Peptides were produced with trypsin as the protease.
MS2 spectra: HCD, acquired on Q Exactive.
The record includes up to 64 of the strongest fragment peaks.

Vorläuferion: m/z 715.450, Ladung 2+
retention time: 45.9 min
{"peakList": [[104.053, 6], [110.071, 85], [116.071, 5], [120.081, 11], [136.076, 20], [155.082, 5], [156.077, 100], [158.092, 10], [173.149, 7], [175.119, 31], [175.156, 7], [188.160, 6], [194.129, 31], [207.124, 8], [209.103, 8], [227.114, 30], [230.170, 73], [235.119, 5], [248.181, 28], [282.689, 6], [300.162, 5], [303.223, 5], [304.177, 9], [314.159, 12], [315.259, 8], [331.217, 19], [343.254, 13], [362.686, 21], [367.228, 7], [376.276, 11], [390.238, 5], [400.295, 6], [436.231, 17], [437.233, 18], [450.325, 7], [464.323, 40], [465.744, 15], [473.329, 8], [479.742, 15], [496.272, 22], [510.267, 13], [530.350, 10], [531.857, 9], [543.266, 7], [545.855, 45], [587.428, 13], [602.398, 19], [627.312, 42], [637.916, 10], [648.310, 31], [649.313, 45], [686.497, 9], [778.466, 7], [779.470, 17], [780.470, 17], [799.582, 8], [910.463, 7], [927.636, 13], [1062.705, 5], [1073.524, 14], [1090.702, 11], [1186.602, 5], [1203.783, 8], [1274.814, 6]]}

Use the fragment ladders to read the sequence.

The precursor ion (m/z 715.450, charge 2+) has a neutral mass of 1428.885 Da.

b ladder, read from the N-terminal end, beginning with a proton (1.007):
b1 587.428: +586.421 = K(+229.16) with the terminal +229.16
b2 686.497: +99.069 = V
b3 799.582: +113.085 = L/I
b4 927.636: +128.054 = Q
b5 1090.702: +163.066 = Y
b6 1203.783: +113.081 = L/I
b7 1274.814: +71.031 = A
Interval from the last b ion to the full peptide (MH+ less H2O): 137.07 = H

Match = [+229.1629]-K[+229.1629]VIQYLAH, mass (calc.) = 1428.886 Da. Caveat: nothing in these steps tells L from I.

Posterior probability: 0.99
Assignments:
* 110.071 = Imm-H
* 136.076 = Imm-Y
* 156.077 = y1+
* 209.103 = y2-H2O+
* 227.114 = y2+
* 230.170 = whole tag
* 464.323 = b4++
* 545.855 = b5++
* 587.428 = b1+
* 602.398 = b6++
* 637.916 = b7++
* 686.497 = b2+
* 799.582 = b3+
* 927.636 = b4+
* 1062.705 = a5+
* 1090.702 = b5+
* 1203.783 = b6+
* 1274.814 = b7+